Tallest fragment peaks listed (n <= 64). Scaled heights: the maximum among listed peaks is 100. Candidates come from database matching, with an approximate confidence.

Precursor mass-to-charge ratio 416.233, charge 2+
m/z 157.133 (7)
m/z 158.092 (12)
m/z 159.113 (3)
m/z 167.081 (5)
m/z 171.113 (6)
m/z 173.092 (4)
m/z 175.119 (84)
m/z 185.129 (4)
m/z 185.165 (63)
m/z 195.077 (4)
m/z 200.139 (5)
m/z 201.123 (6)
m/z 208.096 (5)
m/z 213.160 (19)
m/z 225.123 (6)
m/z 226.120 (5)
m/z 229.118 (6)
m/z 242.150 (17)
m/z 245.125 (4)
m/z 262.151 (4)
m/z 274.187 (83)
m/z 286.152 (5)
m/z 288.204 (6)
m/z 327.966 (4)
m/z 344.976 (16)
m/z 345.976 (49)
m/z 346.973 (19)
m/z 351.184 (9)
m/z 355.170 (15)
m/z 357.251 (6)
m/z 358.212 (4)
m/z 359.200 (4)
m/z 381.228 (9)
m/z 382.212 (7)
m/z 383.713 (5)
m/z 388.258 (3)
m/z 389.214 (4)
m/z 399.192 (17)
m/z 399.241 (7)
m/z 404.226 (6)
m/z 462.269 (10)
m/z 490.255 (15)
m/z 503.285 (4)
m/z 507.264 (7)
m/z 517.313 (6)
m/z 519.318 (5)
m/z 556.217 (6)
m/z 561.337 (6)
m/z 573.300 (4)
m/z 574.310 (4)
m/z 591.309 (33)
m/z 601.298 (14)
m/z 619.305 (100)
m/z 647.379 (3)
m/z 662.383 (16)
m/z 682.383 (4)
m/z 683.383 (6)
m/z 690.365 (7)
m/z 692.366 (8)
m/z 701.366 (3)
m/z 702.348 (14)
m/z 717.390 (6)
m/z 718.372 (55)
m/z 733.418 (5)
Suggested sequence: IVETDVR [99%]
Elemental formula: C35H62N10O13; Theoretical neutral mass: 830.4498 Da; Bonds covered: 5 of 6
Fragment annotation:
158.092	y(1)-NH3
175.119	y(1)
185.165	a(2)
201.123	internal VE-CO
213.160	b(2)
229.118	internal VE
274.187	y(2)
389.214	y(3)
601.298	y(5)-H2O
619.305	y(5)
718.372	y(6)

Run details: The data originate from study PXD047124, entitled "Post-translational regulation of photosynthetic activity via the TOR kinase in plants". In terms of species, the sample is from Nicotiana benthamiana. For digestion, trypsin was used. Instrument used: Q Exactive. Fragmentation used: HCD.